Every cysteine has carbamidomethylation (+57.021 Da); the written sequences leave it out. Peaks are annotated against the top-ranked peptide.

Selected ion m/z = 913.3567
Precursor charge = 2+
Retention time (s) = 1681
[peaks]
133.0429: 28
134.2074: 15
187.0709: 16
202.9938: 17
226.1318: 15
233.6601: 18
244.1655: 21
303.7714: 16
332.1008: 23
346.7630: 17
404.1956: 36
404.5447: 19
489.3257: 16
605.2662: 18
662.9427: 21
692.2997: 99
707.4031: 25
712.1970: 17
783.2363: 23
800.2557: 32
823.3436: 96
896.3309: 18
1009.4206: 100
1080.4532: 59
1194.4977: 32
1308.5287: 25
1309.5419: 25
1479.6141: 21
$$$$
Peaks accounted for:
ion	m/z
y2	244.1655
y3	404.1956
y5	605.2662
y6	692.2997
y7	823.3436
y8	1009.4206
y9	1080.4532
y10	1194.4977
y11	1308.5287
y13	1479.6141
b2	187.0709
b8-NH3	800.2557
int CGN	332.1008
immonium C(cam)	133.0429
y11 isotope	1309.5419
Putative peptide: GECGNNNAWMSSNCPK (very high)
Formula: C71H108N24O27S3 | Calculated mass: 1824.6978 Da | Bonds covered: 11 of 15 | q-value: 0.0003

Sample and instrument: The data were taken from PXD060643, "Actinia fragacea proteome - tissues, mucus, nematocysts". The sample material stems from Actinia fragacea. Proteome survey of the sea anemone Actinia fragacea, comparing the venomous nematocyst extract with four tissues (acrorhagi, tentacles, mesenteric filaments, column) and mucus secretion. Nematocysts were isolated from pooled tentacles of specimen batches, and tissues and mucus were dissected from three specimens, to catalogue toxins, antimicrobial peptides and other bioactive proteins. Digestion of the proteins employed trypsin. Which instrument? Q Exactive HF.